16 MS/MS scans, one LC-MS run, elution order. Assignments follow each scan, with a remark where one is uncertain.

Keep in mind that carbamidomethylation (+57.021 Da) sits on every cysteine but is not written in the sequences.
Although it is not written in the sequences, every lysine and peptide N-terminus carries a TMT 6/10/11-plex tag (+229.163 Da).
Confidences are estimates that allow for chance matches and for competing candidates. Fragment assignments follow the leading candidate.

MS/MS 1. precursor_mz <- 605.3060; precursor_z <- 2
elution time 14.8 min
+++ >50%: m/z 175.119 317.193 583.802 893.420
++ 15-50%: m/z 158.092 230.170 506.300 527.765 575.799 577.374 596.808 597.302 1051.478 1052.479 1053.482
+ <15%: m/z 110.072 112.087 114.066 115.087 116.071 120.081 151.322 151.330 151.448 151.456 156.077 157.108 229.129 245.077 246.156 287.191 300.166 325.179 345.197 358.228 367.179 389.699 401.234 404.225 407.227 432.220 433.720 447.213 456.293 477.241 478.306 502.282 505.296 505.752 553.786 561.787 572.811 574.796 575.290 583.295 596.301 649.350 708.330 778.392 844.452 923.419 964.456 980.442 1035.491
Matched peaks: 175.12 y1; 246.16 y2; 317.19 y3; 432.22 y4; 708.33 y6; 923.42 y8; 287.19 b1; 401.23 b2; 502.28 b3; 649.35 b4; 778.39 b5; 893.42 b6; 964.46 b7; 1035.49 b8; 157.11 y1-18; 158.09 y1-17; 229.13 y2-17; 300.17 y3-17; 596.30 parent-18(2+); 245.08 internal ED; 112.09 R-17 immonium; 120.08 F immonium; 230.17 cleaved tag
Assignment: GNTFEDAAR
Estimated confidence: very strong
Competing matches: none

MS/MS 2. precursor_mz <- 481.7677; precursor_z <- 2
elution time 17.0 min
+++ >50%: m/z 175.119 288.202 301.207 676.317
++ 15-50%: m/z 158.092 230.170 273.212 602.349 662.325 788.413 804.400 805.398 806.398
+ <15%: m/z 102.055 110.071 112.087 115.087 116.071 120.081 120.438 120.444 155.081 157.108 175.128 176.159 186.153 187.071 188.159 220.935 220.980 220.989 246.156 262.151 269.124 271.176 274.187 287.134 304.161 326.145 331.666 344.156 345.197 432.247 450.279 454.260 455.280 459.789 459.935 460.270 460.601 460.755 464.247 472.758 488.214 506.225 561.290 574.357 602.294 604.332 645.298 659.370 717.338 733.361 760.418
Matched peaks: 175.12 y1; 304.16 y2; 662.33 y6; 331.67 y6(2+); 301.21 b1; 455.28 b3; 602.35 b4; 659.37 b5; 788.41 b6; 157.11 y1-18; 158.09 y1-17; 287.13 y2-17; 344.16 y3-17; 645.30 y6-17; 273.21 a1; 574.36 a4; 760.42 a6; 472.76 parent-18(2+); 155.08 internal PG; 187.07 internal GE; 488.21 internal PGFGE; 102.06 E immonium; 112.09 R-17 immonium; 120.08 F immonium; 230.17 cleaved tag
Assignment: APGFGER
Estimated confidence: strong
Competing matches: none

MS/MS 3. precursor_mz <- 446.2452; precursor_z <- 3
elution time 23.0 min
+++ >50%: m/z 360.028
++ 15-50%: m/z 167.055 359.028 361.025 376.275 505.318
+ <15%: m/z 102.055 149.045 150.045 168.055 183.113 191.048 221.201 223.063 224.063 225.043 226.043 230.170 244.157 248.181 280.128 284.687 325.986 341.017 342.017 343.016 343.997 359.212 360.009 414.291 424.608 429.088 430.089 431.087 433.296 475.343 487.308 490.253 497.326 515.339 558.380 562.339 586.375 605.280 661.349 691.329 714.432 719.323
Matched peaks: 376.28 y1; 505.32 y2; 359.21 b1; 490.25 b2; 605.28 b3; 719.32 b4; 487.31 y2-18; 244.16 y2-18(2+); 714.43 y4-18; 691.33 a4; 102.06 E immonium; 230.17 cleaved tag
Assignment: EMDNIEK
Estimated confidence: very strong
Competing matches: none

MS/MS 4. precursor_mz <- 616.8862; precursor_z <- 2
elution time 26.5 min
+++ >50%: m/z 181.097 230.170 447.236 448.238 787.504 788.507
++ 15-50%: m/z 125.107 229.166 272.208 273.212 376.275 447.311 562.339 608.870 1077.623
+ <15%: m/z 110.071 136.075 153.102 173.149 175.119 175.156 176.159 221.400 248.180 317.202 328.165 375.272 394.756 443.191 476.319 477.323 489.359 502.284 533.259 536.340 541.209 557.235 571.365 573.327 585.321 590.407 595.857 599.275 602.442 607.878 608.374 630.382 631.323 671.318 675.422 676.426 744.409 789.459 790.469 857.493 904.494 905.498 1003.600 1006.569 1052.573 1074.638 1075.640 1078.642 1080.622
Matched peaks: 376.28 y1; 489.36 y2; 602.44 y3; 317.20 b1; 502.28 b3; 631.32 b4; 744.41 b5; 857.49 b6; 607.88 parent-18(2+); 608.37 parent-17(2+); 230.17 cleaved tag; 608.87 parent-17(2+) iso1
Assignment: SNAELLK
Estimated confidence: strong
Competing matches: none

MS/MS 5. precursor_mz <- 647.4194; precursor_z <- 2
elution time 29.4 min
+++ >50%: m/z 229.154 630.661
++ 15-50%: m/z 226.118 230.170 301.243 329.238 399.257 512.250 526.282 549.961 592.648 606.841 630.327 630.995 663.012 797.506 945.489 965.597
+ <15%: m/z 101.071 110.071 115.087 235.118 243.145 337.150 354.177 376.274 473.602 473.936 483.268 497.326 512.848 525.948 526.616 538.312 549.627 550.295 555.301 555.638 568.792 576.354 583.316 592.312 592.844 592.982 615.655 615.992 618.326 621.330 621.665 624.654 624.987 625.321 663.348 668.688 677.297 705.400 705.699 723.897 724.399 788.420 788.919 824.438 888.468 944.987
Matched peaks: 376.27 y1; 797.51 y5; 399.26 y5(2+); 965.60 y7; 329.24 b1; 497.33 b3; 301.24 a1; 101.07 Q immonium; 230.17 cleaved tag
Assignment: VPAPPVQK
Estimated confidence: moderate
Competing matches: none

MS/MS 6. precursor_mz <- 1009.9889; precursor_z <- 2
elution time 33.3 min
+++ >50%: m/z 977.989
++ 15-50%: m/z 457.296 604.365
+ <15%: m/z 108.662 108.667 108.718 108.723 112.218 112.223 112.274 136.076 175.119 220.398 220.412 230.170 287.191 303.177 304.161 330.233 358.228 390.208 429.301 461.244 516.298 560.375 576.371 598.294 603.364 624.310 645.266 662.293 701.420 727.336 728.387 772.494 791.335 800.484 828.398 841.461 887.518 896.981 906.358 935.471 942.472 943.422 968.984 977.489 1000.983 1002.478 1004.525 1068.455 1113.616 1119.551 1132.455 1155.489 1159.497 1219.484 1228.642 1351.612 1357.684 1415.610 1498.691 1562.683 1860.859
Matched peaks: 175.12 y1; 304.16 y2; 662.29 y5; 791.34 y6; 906.36 y7; 1132.46 y9; 1219.48 y10; 1415.61 y12; 1562.68 y13; 287.19 b1; 358.23 b2; 457.30 b3; 604.37 b4; 701.42 b5; 800.48 b6; 887.52 b7; 1113.62 b9; 1228.64 b10; 1357.68 b11; 598.29 y5-64; 645.27 y5-17; 727.34 y6-64; 1068.46 y9-64; 1155.49 y10-64; 1351.61 y12-64; 330.23 a2; 429.30 a3; 576.37 a4; 772.49 a6; 977.99 parent-64(2+); 1000.98 parent-18(2+); 230.17 cleaved tag
Assignment: GAVFPVSPEDEPNM[Oxidation]ER
Estimated confidence: very strong
Competing matches: none

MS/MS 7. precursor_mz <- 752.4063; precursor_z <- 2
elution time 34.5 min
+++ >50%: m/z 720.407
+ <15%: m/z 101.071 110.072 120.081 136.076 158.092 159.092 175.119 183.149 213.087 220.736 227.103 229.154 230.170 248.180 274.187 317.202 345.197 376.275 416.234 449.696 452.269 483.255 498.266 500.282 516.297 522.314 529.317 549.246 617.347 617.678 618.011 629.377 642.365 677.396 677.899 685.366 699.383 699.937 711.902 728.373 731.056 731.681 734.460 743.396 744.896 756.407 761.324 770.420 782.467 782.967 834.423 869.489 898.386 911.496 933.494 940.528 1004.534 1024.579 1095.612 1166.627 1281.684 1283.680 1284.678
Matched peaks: 175.12 y1; 274.19 y2; 500.28 y4; 345.20 b1; 416.23 b2; 529.32 b3; 933.49 b7; 1004.53 b8; 158.09 y1-17; 483.26 y4-17; 911.50 y9-64; 1024.58 y10-64; 1095.61 y11-64; 756.41 b6-64; 869.49 b7-64; 940.53 b8-64; 1166.63 b10-64; 317.20 a1; 720.41 parent-64(2+); 743.40 parent-18(2+); 230.17 cleaved tag
Assignment: DALSGM[Oxidation]LAPEVR
Estimated confidence: very strong
Competing matches: none

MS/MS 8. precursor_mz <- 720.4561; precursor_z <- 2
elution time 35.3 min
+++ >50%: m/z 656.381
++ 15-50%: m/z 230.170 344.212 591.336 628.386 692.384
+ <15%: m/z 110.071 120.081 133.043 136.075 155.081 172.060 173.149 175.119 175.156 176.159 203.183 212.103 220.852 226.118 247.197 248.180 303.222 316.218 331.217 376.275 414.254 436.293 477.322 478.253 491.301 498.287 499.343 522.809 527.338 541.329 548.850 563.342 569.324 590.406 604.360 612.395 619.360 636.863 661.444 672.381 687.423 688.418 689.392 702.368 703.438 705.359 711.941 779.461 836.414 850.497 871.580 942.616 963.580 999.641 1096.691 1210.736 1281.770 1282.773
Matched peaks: 376.28 y1; 477.32 y2; 590.41 y3; 661.44 y4; 871.58 y6; 436.29 y6(2+); 942.62 y7; 999.64 y8; 1096.69 y9; 548.85 y9(2+); 344.21 b1; 498.29 b3; 569.32 b4; 779.46 b6; 850.50 b7; 963.58 b8; 316.22 a1; 541.33 a4; 711.94 parent-17(2+); 226.12 internal PGA; 230.17 cleaved tag
Assignment: NPGAPLALTK
Estimated confidence: very strong
Competing matches: none

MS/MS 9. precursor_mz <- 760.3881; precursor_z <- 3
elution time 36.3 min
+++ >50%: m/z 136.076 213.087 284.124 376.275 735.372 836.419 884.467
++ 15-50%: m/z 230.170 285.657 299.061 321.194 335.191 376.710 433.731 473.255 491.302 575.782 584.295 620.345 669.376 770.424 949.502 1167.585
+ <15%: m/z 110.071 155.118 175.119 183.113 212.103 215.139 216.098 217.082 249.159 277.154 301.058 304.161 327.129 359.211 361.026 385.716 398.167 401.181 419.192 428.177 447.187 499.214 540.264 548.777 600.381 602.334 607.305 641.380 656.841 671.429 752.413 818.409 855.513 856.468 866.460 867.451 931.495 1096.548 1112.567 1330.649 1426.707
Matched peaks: 376.28 y1; 491.30 y2; 620.35 y3; 735.37 y4; 836.42 y5; 949.50 y6; 1112.57 y7; 359.21 b1; 473.26 b2; 669.38 b4; 770.42 b5; 884.47 b6; 1096.55 b8; 1167.59 b9; 1330.65 b10; 602.33 y3-18; 818.41 y5-18; 931.50 y6-18; 752.41 b5-18; 866.46 b6-18; 1426.71 b11-17; 641.38 a4; 856.47 a6; 212.10 internal NP; 213.09 internal PD; 215.14 internal LT; 216.10 internal TN; 217.08 internal TD; 249.16 internal YL-28; 277.15 internal YL; 284.12 internal PDA; 327.13 internal NPD; 398.17 internal NPDA; 428.18 internal TNPD; 447.19 internal PDAY; 136.08 Y immonium; 230.17 cleaved tag
Assignment: ENPVTNPDAYLTDEDK
Estimated confidence: very strong
Competing matches: none

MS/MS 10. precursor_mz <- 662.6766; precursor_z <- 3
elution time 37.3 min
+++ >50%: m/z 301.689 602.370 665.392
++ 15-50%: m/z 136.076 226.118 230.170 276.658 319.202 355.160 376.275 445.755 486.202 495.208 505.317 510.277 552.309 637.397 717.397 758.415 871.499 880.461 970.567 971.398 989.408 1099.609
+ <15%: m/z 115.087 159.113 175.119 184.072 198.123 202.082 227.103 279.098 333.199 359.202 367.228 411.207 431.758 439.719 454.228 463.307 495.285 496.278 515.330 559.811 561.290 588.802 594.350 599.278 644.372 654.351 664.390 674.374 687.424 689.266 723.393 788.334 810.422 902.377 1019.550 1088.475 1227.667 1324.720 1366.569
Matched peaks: 376.28 y1; 463.31 y2; 594.35 y3; 723.39 y4; 810.42 y5; 561.29 b3; 674.37 b4; 510.28 y7-18(2+); 230.17 cleaved tag
Assignment: MAEIM[Oxidation]GANISEMSK
Estimated confidence: strong
Competing matches: none

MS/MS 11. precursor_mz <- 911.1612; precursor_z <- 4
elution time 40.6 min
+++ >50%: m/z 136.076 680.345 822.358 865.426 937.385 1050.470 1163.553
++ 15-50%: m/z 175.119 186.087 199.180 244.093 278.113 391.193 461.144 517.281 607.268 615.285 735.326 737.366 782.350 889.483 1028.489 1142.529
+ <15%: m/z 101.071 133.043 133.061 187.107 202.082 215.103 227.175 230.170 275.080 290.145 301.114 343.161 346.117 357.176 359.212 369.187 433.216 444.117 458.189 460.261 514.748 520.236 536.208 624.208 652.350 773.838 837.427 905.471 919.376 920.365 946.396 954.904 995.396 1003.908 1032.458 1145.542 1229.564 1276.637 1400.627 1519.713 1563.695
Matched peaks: 175.12 y1; 290.15 y2; 391.19 y3; 520.24 y4; 607.27 y5; 735.33 y6; 822.36 y7; 937.39 y8; 1050.47 y9; 1163.55 y10; 1276.64 y11; 1519.71 y13; 359.21 b1; 460.26 b2; 517.28 b3; 680.35 b4; 737.37 b5; 865.43 b6; 1028.49 b7; 1142.53 b8; 1229.56 b9; 1400.63 b11; 1563.70 b12; 919.38 y8-18; 920.37 y8-17; 1032.46 y9-18; 1145.54 y10-18; 652.35 a4; 837.43 a6; 186.09 internal GQ; 187.11 internal DV-28; 199.18 internal II-28; 202.08 internal NS; 215.10 internal DV; 227.18 internal II; 244.09 internal DQ; 275.08 internal CN; 278.11 internal YN; 301.11 internal NAD; 343.16 internal VDQ; 346.12 internal CNA; 357.18 internal DQI; 458.19 internal DVDQ; 461.14 internal CNAD; 101.07 Q immonium; 133.04 C(cam) immonium; 136.08 Y immonium; 230.17 cleaved tag
Assignment: ETGYGQYNSGNYCNADVDQIILDSQSETDR
Estimated confidence: very strong
Competing matches: none

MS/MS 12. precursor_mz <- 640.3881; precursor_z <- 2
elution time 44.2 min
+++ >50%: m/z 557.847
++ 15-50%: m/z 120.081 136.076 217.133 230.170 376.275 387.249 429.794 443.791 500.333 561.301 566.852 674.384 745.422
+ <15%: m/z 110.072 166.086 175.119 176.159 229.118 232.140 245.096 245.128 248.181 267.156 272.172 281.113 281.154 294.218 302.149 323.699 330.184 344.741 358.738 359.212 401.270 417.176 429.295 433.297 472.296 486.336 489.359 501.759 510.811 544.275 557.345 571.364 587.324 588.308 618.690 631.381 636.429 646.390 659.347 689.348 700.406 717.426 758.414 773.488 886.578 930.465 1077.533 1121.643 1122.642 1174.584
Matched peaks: 376.28 y1; 433.30 y2; 359.21 b1; 472.30 b2; 700.41 b4; 631.38 parent-18(2+); 120.08 F immonium; 230.17 cleaved tag
Assignment: ELEVFGK
Estimated confidence: strong
Competing matches: none

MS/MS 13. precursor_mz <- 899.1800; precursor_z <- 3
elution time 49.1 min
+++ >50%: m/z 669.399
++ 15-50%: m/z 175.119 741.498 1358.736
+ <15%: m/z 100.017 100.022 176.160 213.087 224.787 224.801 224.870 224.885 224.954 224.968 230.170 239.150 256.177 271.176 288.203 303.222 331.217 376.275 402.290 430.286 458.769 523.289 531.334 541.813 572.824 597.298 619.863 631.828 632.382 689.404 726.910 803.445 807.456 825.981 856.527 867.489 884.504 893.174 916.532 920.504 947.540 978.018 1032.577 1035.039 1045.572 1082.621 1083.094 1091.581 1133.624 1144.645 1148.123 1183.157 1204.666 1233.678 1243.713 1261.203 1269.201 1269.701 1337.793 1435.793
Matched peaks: 175.12 y1; 288.20 y2; 741.50 y6; 856.53 y7; 1082.62 y9; 541.81 y9(2+); 619.86 y10(2+); 1337.79 y11; 669.40 y11(2+); 726.91 y12(2+); 825.98 y14(2+); 1032.58 y18(2+); 1083.09 y19(2+); 1133.62 y20(2+); 1183.16 y21(2+); 331.22 b1; 430.29 b2; 531.33 b3; 632.38 b4; 689.40 b5; 803.45 b6; 916.53 b7; 1045.57 b8; 1144.65 b9; 1243.71 b10; 1358.74 b11; 807.46 b13(2+); 920.50 b15(2+); 978.02 b16(2+); 1035.04 b17(2+); 1091.58 b18(2+); 1148.12 b19(2+); 1204.67 b20(2+); 1261.20 b21(2+); 271.18 y2-17; 1435.79 y12-17; 303.22 a1; 402.29 a2; 893.17 parent-18(3+); 256.18 internal VR; 230.17 cleaved tag
Assignment: TVTTGNLEVVDVRPEDNLLIIR
Estimated confidence: very strong
Competing matches: none

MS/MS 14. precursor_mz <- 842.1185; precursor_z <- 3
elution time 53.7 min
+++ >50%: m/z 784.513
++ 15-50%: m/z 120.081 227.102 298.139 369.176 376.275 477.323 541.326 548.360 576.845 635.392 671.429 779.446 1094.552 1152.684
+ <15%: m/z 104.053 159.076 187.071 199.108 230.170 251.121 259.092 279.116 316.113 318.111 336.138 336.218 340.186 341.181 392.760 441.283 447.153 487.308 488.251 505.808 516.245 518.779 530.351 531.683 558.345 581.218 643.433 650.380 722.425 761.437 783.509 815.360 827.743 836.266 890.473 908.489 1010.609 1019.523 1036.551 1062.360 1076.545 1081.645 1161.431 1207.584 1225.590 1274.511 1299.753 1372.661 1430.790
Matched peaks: 376.28 y1; 477.32 y2; 548.36 y3; 635.39 y4; 722.43 y5; 779.45 y6; 908.49 y7; 1094.55 y9; 1225.59 y10; 1372.66 y11; 1019.52 y18(2+); 487.31 b3; 558.35 b4; 671.43 b5; 784.51 b6; 1010.61 b8; 1081.65 b9; 1152.68 b10; 1299.75 b11; 1430.79 b12; 530.35 y3-18; 761.44 y6-18; 890.47 y7-18; 1076.55 y9-18; 1207.58 y10-18; 643.43 a5; 159.08 internal SA; 187.07 internal GE; 199.11 internal PE-28; 227.10 internal PE; 251.12 internal FM-28; 259.09 internal EE; 279.12 internal FM; 298.14 internal PEA; 316.11 internal GEE; 318.11 internal MGE; 336.14 internal FMG; 340.19 internal LPE; 369.18 internal PEAA; 447.15 internal MGEE; 516.25 internal PEAAF; 104.05 M immonium; 120.08 F immonium; 230.17 cleaved tag
Assignment: SLGAILPEAAFMGEEGSSATK
Estimated confidence: very strong
Competing matches: none

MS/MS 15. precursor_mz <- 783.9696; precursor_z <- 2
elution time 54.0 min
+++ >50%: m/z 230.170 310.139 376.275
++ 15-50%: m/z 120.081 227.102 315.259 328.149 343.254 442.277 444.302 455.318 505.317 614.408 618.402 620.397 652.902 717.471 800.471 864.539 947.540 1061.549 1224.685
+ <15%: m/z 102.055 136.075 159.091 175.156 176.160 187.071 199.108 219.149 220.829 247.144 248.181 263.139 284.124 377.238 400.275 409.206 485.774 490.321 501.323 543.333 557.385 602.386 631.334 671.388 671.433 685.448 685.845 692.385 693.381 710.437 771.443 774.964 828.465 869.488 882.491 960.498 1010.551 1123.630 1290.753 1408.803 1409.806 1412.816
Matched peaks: 263.14 y2; 620.40 y3; 882.49 y5; 1010.55 y7; 1123.63 y8; 1224.69 y9; 343.25 b1; 444.30 b2; 557.39 b3; 614.41 b4; 685.45 b5; 947.54 b7; 652.90 b8(2+); 602.39 y3-18; 315.26 a1; 774.96 parent-18(2+); 120.08 F immonium; 230.17 cleaved tag
Assignment: ITLGAFDKPF
Estimated confidence: very strong
Competing matches: none
Probably co-isolated: AVTLGECTPETVFVLEK (3+), giving 376.28 y1; 400.28 b2; 501.32 b3; 505.32 y2; 618.40 y3; 671.43 b5; 717.47 y4; 800.47 b6; 864.54 y5; 960.50 b7; 1061.55 b8; 1290.75 y9

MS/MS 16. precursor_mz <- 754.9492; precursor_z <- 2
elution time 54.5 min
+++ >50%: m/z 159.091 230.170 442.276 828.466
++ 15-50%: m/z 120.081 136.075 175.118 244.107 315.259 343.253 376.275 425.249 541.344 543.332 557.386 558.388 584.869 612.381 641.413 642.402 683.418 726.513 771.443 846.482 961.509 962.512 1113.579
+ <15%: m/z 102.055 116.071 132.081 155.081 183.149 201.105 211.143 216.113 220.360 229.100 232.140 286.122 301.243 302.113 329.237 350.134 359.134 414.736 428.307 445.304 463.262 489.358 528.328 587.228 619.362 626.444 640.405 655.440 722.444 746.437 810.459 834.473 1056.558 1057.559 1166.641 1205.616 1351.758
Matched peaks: 376.28 y1; 619.36 y3; 1166.64 y7; 343.25 b1; 612.38 b3-18; 315.26 a1; 746.44 parent-17(2+); 102.06 E immonium; 120.08 F immonium; 159.09 W immonium; 230.17 cleaved tag
Assignment: IWTFIENK
Estimated confidence: strong
Competing matches: none
Probably co-isolated: VVDVEGPMGWDYAAVPLGR (3+), giving 175.12 y1; 232.14 y2; 428.31 b2; 442.28 y4; 541.34 y5; 543.33 b3; 642.40 b4; 683.42 y7; 771.44 b5; 828.47 b6; 846.48 y8; 961.51 y9; 1056.56 b8; 1113.58 b9

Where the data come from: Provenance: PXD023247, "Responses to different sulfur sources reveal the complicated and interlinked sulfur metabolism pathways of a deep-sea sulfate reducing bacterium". The sample was prepared from Oceanidesulfovibrio marinus. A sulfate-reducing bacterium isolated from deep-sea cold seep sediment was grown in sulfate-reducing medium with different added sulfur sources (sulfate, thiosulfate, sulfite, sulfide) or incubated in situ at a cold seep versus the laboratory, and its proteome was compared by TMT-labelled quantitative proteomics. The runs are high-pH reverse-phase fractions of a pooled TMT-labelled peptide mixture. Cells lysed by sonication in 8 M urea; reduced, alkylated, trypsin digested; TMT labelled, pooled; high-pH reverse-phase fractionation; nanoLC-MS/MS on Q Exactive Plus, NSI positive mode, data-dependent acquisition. Conditions of this sample: run type: fraction series; strain: CS1; material: cells. Cleaved with trypsin. Instrument: Q Exactive Plus; fragmentation: HCD.